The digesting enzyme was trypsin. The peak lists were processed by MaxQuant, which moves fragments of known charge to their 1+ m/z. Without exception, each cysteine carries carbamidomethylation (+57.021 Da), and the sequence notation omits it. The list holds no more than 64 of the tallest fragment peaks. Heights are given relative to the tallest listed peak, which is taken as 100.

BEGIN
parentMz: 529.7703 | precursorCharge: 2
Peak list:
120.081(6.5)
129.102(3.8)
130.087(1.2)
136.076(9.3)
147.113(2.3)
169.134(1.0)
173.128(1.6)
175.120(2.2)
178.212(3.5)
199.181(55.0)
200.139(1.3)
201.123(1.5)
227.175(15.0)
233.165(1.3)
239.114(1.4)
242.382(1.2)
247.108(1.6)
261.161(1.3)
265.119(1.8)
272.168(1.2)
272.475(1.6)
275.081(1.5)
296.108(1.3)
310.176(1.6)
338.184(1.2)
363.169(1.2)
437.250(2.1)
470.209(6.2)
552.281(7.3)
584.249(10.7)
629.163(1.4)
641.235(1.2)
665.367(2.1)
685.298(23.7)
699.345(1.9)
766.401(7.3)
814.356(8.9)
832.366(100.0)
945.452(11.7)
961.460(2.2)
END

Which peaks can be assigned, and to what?
147.113 (y1) | 310.176 (y2) | 470.209 (y3) | 584.249 (y4) | 685.298 (y5) | 832.366 (y6) | 945.452 (y7) | 227.175 (b2) | 129.102 (y1-H2O) | 130.087 (y1-NH3) | 814.356 (y6-H2O) | 199.181 (a2) | 233.165 (int(IF-CO)) | 261.161 (int(IF)) | 275.081 (int(NC)) | 363.169 (int(FTN)) | 120.081 (immonium F) | 136.076 (immonium Y)

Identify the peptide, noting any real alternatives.
- LIFTNCYK (99%)

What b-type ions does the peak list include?
b2.

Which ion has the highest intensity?
Peak m/z 832.366 -> y6: the last 6 residues (FTNCYK), charge 1+.